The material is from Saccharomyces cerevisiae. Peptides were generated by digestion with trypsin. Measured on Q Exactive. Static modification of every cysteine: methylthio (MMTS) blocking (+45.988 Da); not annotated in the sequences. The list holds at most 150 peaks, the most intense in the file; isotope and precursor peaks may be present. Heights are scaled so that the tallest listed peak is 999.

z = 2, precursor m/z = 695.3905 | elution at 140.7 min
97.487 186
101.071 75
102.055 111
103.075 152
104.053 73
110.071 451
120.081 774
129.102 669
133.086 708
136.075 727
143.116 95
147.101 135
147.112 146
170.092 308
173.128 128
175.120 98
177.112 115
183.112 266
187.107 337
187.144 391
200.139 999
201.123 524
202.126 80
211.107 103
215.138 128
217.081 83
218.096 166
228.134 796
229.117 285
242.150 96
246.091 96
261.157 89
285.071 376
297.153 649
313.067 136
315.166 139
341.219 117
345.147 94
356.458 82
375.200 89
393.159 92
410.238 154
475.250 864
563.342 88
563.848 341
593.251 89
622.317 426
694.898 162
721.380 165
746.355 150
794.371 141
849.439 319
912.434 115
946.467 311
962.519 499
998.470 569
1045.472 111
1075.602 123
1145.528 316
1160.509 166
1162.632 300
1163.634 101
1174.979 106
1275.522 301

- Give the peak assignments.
  147.112 -> y1, 475.250 -> y5, 622.317 -> y6, 721.380 -> y7, 849.439 -> y8, 962.519 -> y9, 1075.602 -> y10, 1162.632 -> y11, 228.134 -> b2, 315.166 -> b3, 129.102 -> y1-H2O, 187.107 -> y2-NH3, 211.107 -> b2-NH3, 297.153 -> b3-H2O, 410.238 -> b4-H2O, 200.139 -> a2, 173.128 -> int LS-CO, 183.112 -> int LS-H2O, 201.123 -> int LS, 242.150 -> int LQ, 375.200 -> int QVF, 101.071 -> imm(Q), 120.081 -> imm(F), 202.126 -> int LS iso1, 1163.634 -> y11 iso1

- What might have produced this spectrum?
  {"NLSILQVFPSSGK": "99%"}

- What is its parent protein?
  PAN2-PAN3 deadenylation complex subunit PAN3 (PAN3, P36102), residues 270 to 282.

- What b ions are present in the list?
  b2 and b3.

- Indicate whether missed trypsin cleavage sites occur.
  No, none.

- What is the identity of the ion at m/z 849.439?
  The signal at m/z 849.439 is annotated y8: the last 8 residues (QVFPSSGK), charge 1+.